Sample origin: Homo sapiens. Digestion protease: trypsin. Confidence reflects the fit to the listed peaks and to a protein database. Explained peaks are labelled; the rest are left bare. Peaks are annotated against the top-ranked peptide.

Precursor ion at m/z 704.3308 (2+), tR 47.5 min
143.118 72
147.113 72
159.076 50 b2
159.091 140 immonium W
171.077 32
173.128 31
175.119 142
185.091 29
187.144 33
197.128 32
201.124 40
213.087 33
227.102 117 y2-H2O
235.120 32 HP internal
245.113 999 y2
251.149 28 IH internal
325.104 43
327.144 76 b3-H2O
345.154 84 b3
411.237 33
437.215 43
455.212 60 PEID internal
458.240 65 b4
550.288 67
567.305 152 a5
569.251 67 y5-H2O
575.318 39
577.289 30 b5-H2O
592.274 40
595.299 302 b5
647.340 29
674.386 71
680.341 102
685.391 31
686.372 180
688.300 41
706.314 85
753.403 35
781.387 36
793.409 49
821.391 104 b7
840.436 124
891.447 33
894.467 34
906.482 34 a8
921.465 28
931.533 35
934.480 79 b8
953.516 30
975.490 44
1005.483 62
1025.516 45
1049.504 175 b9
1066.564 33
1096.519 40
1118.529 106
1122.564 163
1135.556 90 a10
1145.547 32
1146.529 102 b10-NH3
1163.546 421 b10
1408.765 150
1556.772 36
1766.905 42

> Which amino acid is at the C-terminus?
That is glutamate (E).

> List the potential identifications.
GTWIHPEIDNPE
Conf.: secure

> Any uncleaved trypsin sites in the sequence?
It has none.

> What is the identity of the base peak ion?
Peak at m/z 245.113, assigned y2: the last 2 residues (PE), charge 1+.